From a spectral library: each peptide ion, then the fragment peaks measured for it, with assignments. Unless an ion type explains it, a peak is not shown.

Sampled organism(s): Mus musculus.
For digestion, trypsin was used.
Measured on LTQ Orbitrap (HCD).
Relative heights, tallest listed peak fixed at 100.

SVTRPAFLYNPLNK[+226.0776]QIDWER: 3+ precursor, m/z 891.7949
120.0810 ... 27 <imm(F)>; 136.0758 ... 100 <imm(Y)>; 159.0918 ... 9 <imm(W)>; 159.1126 ... 7 <a2>; 169.0971 ... 19 <b2-H2O>; 175.1192 ... 29 <y1>
250.1187 ... 6 <int YN-CO>; 278.1137 ... 14 <int YN>; 304.1611 ... 18 <y2>; 316.1649 ... 6 <int PAF>; 325.1868 ... 5 <int NPL>; 444.2577 ... 15 <b4>
469.2234 ... 9 <int NK[+226.0776]>; 490.2403 ... 78 <y3>; 597.2797 ... 14 <int NK[+226.0776]Q>; 605.2693 ... 48 <y4>; 612.3482 ... 7 <b6>; 623.8345 ... 7 <b11++>
679.3582 ... 6 <int PLNK[+226.0776]>; 718.3487 ... 32 <y5>; 731.4220 ... 14 <a7>; 759.4133 ... 33 <b7>; 762.8847 ... 9 <y10++>; 844.5056 ... 28 <a8>
846.4111 ... 48 <y6>; 872.4994 ... 55 <b8>; 1007.5674 ... 28 <a9>; 1035.5662 ... 36 <b9>; 1121.6090 ... 38 <a10>; 1149.6041 ... 98 <b10>
1200.5798 ... 25 <y7>; 1314.6238 ... 66 <y8>; 1507.7213 ... 6 <y10-NH3>; 1524.7633 ... 23 <y10>; 1525.7653 ... 24 <y10 13C>
Conf.: 90%

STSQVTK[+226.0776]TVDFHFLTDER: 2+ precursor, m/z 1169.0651
110.0714 ... 3 <imm(H)>; 161.0920 ... 4 <a2>; 171.0763 ... 5 <b2-H2O>; 175.1188 ... 27 <y1>; 189.0872 ... 27 <b2>; 198.0879 ... 5 <int SQ-H2O>
216.0978 ... 28 <int SQ>; 217.0820 ... 4 <int TD>; 228.1337 ... 4 <int QV>; 258.1083 ... 4 <b3-H2O>; 285.1334 ... 4 <int FH>; 304.1614 ... 100 <y2>
386.1662 ... 18 <b4-H2O>; 400.1604 ... 5 <int DFH>; 404.1781 ... 6 <b4>; 419.1889 ... 5 <y3>; 438.2160 ... 16 <int TK[+226.0776]-H2O>; 456.2266 ... 19 <int TK[+226.0776]>
503.2480 ... 3 <b5>; 520.2346 ... 23 <y4>; 633.3200 ... 29 <y5>; 780.3896 ... 38 <y6>; 900.4256 ... 4 <y7-NH3>; 917.4449 ... 30 <y7>
1064.5161 ... 67 <y8>; 1179.5416 ... 36 <y9>; 1180.5453 ... 39 <y9 13C>; 1278.6135 ... 23 <y10>; 1279.6182 ... 29 <y10 13C>; 1379.6589 ... 42 <y11>
1380.6560 ... 53 <y11 13C>; 1733.8358 ... 4 <y12>; 1834.8798 ... 15 <y13>
Conf.: 90%